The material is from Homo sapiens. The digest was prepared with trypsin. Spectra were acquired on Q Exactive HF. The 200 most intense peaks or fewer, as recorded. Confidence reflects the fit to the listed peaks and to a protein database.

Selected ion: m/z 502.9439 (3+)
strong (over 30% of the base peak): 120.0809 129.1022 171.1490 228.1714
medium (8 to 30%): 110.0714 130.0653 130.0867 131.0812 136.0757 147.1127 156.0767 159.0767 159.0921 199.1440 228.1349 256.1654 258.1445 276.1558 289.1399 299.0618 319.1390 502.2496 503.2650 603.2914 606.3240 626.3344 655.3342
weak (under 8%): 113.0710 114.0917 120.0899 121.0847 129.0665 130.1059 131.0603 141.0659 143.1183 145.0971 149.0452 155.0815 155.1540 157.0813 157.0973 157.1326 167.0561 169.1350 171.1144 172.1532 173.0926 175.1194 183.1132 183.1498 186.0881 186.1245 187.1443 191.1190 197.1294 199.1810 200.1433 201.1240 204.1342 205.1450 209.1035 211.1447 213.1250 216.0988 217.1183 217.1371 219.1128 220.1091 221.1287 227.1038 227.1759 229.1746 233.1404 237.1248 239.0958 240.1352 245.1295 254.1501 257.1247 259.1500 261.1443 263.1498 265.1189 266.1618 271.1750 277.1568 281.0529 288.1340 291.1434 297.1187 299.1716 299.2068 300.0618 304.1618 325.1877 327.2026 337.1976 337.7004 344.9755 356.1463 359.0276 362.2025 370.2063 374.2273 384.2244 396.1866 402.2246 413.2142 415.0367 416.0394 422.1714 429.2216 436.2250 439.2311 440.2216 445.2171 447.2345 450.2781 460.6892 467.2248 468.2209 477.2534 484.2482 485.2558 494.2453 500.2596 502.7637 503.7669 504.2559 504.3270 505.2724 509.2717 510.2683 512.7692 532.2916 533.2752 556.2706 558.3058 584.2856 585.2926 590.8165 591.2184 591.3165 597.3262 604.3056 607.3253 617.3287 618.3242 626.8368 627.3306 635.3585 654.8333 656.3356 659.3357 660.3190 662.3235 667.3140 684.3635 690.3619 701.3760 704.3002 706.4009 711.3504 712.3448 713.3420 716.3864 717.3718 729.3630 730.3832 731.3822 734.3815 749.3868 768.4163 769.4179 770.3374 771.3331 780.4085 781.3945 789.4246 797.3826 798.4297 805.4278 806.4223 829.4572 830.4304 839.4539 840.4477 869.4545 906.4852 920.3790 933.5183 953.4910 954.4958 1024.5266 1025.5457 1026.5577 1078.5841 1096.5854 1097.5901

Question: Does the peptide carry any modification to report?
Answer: Yes. Modification(s): carbamidomethylation on the N-terminus.

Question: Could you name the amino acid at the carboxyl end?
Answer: It is histidine (H).

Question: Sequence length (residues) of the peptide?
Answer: Its length is 14 residues.

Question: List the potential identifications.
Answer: [Carbamidomethyl]-VVAGVANALAHKYH, fairly high

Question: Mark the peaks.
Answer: 110.0714 = Imm-H, 129.1022 = a1, 130.1059 = a1 isotope, 136.0757 = Imm-Y, 156.0767 = y1, 157.0813 = y1 isotope, 157.0973 = b1, 228.1349 = int. VAG, 228.1714 = a2, 229.1746 = a2 isotope, 256.1654 = b2, 257.1247 = int. ANA, 299.1716 = int. NAL, 299.2068 = a3, 319.1390 = y2, 327.2026 = b3, 337.1976 = int. AHK, 370.2063 = int. ANAL, 384.2244 = b4, 429.2216 = y3-H2O, 447.2345 = y3, 477.2534 = y8 2+, 500.2596 = int. AHKY, 512.7692 = y9 2+, 584.2856 = y4, 585.2926 = y4 isotope, 590.8165 = y11 2+, 591.3165 = y11 2+ isotope, 626.3344 = y12 2+, 626.8368 = y12 2+ isotope, 655.3342 = y5, 656.3356 = y5 isotope, 768.4163 = y6, 769.4179 = y6 isotope, 839.4539 = y7, 953.4910 = y8, 954.4958 = y8 isotope, 1024.5266 = y9

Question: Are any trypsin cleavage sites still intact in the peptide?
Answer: Yes, 1: after K12.

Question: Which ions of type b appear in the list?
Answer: b1, b2, b3 and b4.

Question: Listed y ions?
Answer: y1, y2, y3, y4, y5, y6, y7, y8, y9, y11 and y12.